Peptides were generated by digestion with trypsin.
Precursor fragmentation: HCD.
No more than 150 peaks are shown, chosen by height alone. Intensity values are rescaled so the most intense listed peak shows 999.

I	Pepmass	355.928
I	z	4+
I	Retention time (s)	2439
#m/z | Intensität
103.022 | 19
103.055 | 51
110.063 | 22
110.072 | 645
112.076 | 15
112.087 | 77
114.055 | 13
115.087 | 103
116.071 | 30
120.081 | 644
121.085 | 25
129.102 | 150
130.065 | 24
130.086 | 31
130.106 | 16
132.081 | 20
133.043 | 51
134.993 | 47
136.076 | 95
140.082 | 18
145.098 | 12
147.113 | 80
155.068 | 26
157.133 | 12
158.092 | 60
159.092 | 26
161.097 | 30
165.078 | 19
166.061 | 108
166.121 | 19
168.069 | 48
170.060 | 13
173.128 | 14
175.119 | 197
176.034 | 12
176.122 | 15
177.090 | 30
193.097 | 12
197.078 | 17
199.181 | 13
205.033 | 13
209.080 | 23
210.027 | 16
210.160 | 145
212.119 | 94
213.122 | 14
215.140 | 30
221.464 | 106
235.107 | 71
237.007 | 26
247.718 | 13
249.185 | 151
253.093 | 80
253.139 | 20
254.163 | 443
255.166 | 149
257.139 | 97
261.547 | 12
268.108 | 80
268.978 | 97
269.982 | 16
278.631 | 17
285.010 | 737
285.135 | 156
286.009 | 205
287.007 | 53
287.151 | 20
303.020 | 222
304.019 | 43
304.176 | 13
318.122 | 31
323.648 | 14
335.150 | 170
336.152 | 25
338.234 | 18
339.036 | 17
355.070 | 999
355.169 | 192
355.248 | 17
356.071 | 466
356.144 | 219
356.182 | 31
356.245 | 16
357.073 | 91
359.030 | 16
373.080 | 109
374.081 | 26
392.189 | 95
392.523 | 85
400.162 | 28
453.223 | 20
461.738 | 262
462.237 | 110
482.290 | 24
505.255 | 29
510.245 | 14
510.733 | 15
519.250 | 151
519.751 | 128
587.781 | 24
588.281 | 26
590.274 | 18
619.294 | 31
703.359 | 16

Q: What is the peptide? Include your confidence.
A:
1) VFHDFRNGLC(cam)R	near certain

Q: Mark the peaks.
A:
* 110.072 = Imm-H
* 120.081 = Imm-F
* 461.738 = y7++
* 175.119 = y1
* 335.150 = y2
* 519.250 = y8++
* 519.751 = y8++ isotope
* 462.237 = y7++ isotope
* 392.189 = y9+++
* 392.523 = y9+++ isotope
* 112.087 = Imm-R-NH3
* 158.092 = y1-NH3
* 133.043 = Imm-C(cam)
* 619.294 = y5
* 318.122 = y2-NH3
* 505.255 = y4
* 400.162 = FHD internal
* 588.281 = y9++ isotope
* 121.085 = Imm-F isotope
* 336.152 = y2 isotope
* 587.781 = y9++
* 453.223 = y7-NH3++
* 176.122 = y1 isotope
* 510.733 = y8-NH3++
* 510.245 = y8-H2O++

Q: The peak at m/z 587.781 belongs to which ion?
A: The peak at m/z 587.781 belongs to y9++, i.e. the last 9 residues (HDFRNGLCR), charge 2+.